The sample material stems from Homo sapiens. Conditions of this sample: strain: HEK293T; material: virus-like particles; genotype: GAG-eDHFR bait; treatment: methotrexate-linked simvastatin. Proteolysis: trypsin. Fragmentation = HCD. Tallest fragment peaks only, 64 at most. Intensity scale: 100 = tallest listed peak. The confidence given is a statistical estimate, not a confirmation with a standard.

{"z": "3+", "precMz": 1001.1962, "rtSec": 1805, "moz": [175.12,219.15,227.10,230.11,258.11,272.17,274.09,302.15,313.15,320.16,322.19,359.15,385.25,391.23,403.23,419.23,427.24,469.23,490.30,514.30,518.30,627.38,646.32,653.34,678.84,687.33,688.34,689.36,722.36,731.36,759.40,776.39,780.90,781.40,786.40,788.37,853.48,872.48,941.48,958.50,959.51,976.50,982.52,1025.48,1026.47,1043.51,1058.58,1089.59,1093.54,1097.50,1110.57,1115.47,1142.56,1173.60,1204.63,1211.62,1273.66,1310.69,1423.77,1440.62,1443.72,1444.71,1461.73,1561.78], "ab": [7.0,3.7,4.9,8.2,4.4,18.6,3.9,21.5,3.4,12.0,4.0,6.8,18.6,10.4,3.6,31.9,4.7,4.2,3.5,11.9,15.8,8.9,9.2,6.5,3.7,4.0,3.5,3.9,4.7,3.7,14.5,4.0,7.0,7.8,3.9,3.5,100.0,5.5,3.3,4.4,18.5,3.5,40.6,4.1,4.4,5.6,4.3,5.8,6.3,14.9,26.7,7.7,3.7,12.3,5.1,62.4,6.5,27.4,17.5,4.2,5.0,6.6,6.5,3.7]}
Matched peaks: 175.12 y1, 227.10 internal EP, 230.11 internal TQ, 258.11 internal QE, 272.17 y2, 302.15 b3-H2O, 320.16 b3, 359.15 internal TQE, 385.25 y3, 391.23 a4, 403.23 internal FVVG, 419.23 b4, 427.24 y7(2+), 469.23 internal EPEI, 514.30 y4, 627.38 y5, 689.36 b7, 776.39 b8, 853.48 y7, 958.50 b10-H2O, 976.50 b10, 982.52 y8, 1089.59 b11, 1093.54 y9-NH3, 1110.57 y9, 1204.63 b12, 1211.62 y10, 1310.69 y11, 1423.77 y12, 1461.73 b15-H2O, 1561.78 b16-NH3
Peptide call: ATFVVGNSSLLDTSSVLVTQEPEIELPR
Confidence in the match: 99%
Mass error: +0.4 ppm
Cleavages seen: 18 of 27
Protein: 3-hydroxy-3-methylglutaryl-coenzyme A reductase (HMGCR, P04035)
Position in protein: 413-440
Precursor neutral mass: 3000.567 Da
Stretches of unproven order: A1-F3, V5-N7, S9-L10, T13-V16, P22-E23